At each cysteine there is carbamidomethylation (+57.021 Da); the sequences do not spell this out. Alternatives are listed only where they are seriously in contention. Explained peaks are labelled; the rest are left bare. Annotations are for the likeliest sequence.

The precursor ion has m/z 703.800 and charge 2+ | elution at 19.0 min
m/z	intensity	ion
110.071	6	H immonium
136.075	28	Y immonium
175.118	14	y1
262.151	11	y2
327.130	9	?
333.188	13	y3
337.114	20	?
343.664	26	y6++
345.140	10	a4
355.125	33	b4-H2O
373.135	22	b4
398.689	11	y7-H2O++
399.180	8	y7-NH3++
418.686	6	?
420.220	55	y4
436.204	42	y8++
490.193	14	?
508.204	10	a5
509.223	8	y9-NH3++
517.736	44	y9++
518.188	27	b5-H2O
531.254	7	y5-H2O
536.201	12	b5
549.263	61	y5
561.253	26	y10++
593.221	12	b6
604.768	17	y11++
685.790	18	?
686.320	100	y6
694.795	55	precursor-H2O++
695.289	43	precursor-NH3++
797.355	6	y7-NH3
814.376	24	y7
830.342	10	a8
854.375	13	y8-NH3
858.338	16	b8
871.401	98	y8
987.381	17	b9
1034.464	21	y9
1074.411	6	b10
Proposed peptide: [Gln->pyro-Glu]-QSSSYGQHESASR
Chance of being right: 99%
PTMs: cyclisation to pyroglutamate on the N-terminus; Elemental formula: C56H83N19O24; Bonds covered: 11 of 12; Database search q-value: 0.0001; Protein match: Hornerin (HRNR, Q86YZ3); Protein positions: 396-408; Measured neutral mass: 1405.585 Da; Order taken from the database: Q1-S2

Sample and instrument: Sample: Mus musculus. Enzyme used for proteolysis: trypsin. MS2 spectra: HCD, acquired on Orbitrap Eclipse.